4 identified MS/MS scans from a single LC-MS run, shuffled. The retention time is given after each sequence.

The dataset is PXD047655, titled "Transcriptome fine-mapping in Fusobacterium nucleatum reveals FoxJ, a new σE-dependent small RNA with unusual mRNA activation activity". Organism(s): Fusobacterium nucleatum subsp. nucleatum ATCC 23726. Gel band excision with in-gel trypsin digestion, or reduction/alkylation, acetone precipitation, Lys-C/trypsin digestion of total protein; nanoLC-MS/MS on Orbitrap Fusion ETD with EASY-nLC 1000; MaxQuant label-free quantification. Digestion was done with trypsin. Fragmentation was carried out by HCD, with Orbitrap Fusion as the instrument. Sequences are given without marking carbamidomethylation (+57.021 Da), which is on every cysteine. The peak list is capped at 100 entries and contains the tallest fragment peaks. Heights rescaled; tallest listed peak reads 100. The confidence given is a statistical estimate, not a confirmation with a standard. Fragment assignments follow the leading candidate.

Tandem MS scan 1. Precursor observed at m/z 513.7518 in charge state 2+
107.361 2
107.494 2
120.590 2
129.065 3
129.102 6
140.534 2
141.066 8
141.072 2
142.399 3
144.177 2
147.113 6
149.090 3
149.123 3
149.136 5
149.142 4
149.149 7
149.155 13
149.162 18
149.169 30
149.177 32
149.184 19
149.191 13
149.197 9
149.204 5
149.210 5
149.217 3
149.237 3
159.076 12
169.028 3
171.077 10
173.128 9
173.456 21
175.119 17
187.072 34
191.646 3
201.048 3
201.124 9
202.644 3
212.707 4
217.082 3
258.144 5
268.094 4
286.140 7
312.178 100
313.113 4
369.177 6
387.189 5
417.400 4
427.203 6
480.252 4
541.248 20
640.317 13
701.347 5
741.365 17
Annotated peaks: 159.076 -> a2 | 173.128 -> internal-VT-CO | 175.119 -> y1 | 187.072 -> b2 | 201.124 -> internal-VT | 258.144 -> a3 | 286.140 -> b3 | 312.178 -> y2 | 369.177 -> b4-H2O | 387.189 -> b4 | 427.203 -> y3 | 541.248 -> y4 | 640.317 -> y5 | 741.365 -> y6
Sequences that fit:
1) GEVTVNN(deam)HR (99%)
RT: 24.7 min

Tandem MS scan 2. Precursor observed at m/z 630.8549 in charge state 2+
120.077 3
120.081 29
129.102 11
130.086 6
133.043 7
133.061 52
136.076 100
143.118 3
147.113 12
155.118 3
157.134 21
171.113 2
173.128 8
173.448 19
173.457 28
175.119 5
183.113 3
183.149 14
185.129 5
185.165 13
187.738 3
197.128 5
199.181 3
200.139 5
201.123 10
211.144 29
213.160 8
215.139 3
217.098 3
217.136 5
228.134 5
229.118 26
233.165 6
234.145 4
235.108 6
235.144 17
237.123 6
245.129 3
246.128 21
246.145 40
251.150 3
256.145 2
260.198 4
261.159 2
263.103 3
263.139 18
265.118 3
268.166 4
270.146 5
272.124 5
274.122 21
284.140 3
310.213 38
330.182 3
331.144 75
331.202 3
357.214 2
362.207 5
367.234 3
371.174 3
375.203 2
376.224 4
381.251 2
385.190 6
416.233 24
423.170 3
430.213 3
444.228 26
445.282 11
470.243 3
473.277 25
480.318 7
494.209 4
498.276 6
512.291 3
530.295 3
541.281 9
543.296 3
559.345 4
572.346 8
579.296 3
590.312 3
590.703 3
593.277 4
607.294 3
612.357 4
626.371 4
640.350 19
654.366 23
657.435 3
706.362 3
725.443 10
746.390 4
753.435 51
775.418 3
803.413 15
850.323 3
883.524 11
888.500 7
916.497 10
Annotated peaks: 133.043 -> a1 | 133.061 -> y1 | 136.076 -> immonium Y | 143.118 -> internal-LG-CO | 171.113 -> internal-LG | 183.149 -> internal-IP-CO | 185.165 -> internal-LV-CO | 211.144 -> internal-IP | 213.160 -> internal-LV | 228.134 -> y2-H2O | 229.118 -> y2-NH3 | 235.144 -> internal-VY-CO | 246.128 -> a2 | 246.145 -> y2 | 263.139 -> internal-VY | 268.166 -> internal-GIP | 274.122 -> b2 | 310.213 -> internal-PLV | 331.144 -> b3 | 362.207 -> internal-VYV | 376.224 -> internal-LVY | 381.251 -> internal-LGIP | 416.233 -> a4 | 444.228 -> b4 | 473.277 -> internal-PLVY | 541.281 -> b5 | 572.346 -> internal-PLVYV | 626.371 -> a6 | 654.366 -> b6 | 725.443 -> a7 | 753.435 -> b7 | 888.500 -> a8 | 916.497 -> b8
Sequences that fit:
1) CLGIPLVYVLN (99%)
RT: 130.0 min

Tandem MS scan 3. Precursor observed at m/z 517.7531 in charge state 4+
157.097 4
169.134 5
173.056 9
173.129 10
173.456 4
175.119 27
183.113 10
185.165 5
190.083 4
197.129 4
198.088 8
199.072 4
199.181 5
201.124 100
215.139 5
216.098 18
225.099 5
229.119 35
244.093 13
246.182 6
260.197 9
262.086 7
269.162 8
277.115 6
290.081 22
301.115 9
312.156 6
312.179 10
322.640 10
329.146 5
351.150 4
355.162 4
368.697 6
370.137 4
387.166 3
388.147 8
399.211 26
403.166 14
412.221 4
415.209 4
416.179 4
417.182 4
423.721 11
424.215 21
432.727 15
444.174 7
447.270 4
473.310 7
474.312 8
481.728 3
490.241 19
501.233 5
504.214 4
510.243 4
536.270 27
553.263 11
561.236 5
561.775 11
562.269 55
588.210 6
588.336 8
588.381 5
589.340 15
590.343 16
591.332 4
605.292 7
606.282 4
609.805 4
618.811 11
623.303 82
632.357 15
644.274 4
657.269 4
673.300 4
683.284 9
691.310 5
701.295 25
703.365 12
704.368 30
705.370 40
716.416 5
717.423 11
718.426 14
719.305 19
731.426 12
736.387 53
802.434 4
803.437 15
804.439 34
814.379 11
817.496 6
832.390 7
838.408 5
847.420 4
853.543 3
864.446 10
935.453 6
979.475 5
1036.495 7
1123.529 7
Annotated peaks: 173.056 -> internal-GN(deam) | 173.129 -> internal-IS-CO | 175.119 -> y1 | 183.113 -> internal-IS-H2O | 197.129 -> internal-IT-H2O | 198.088 -> internal-GTG-H2O | 201.124 -> internal-IS | 215.139 -> internal-IT | 216.098 -> internal-GTG | 225.099 -> internal-SH | 244.093 -> internal-N(deam)Q | 262.086 -> a2 | 290.081 -> b2 | 301.115 -> internal-GN(deam)Q | 312.156 -> y5 2+ | 312.179 -> y2 | 368.697 -> y6 2+ | 388.147 -> internal-SGN(deam)Q | 399.211 -> y3 | 403.166 -> b3 | 423.721 -> y7-H2O 2+ | 424.215 -> y7-NH3 2+ | 432.727 -> y7 2+ | 481.728 -> y8-NH3 2+ | 490.241 -> y8 2+ | 504.214 -> b4 | 510.243 -> y9-NH3 2+ | 536.270 -> y4 | 553.263 -> y10-H2O 2+ | 561.236 -> b5 | 562.269 -> y10 2+ | 605.292 -> y5-H2O | 606.282 -> y5-NH3 | 609.805 -> y11-H2O 2+ | 618.811 -> y11 2+ | 623.303 -> y5 | 644.274 -> b6-H2O | 691.310 -> a7 | 701.295 -> b7-H2O | 719.305 -> b7 | 736.387 -> y6 | 814.379 -> b8-H2O | 832.390 -> b8 | 847.420 -> y7-NH3 | 864.446 -> y7 | 979.475 -> y8 | 1036.495 -> y9 | 1123.529 -> y10
Sequences that fit:
1) CEITGTGLISGN(deam)QISHSHR (99%)
RT: 62.9 min

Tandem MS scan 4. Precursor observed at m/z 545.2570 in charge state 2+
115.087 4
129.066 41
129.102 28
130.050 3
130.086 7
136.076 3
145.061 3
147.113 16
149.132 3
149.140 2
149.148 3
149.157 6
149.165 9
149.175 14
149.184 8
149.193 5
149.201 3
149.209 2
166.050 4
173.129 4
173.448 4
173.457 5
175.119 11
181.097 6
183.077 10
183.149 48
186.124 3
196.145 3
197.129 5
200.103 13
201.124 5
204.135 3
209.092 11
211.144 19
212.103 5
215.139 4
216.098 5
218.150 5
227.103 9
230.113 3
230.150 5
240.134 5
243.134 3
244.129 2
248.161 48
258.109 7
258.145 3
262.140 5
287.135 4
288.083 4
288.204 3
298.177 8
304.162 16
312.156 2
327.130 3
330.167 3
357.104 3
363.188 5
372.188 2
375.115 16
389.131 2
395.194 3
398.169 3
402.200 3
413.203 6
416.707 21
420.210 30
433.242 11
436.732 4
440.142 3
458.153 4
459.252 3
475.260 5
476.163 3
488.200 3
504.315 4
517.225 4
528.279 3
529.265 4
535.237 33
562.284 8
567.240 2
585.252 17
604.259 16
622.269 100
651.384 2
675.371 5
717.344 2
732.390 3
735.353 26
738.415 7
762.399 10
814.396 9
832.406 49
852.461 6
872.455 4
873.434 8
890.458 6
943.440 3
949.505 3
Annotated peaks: 129.066 -> b2 | 129.102 -> y1-H2O | 130.086 -> y1-NH3 | 147.113 -> y1 | 173.129 -> internal-IS-CO | 183.149 -> internal-PI-CO | 201.124 -> internal-IS | 209.092 -> internal-EP-H2O | 211.144 -> internal-PI | 227.103 -> internal-EP | 230.113 -> a3 | 230.150 -> y2-H2O | 248.161 -> y2 | 258.109 -> b3 | 288.083 -> internal-N(deam)GD | 298.177 -> internal-PIS | 363.188 -> y3 | 375.115 -> internal-SN(deam)GD | 389.131 -> internal-N(deam)GDT | 402.200 -> y4-H2O | 413.203 -> internal-PISN(deam) | 416.707 -> y8 2+ | 420.210 -> y4 | 517.225 -> y5-H2O | 535.237 -> y5 | 585.252 -> internal-PISN(deam)GD | 604.259 -> y6-H2O | 622.269 -> y6 | 717.344 -> y7-H2O | 735.353 -> y7 | 814.396 -> y8-H2O | 832.406 -> y8 | 943.440 -> y9-H2O
Sequences that fit:
1) GAEPISN(deam)GDTK (99%)
RT: 29.6 min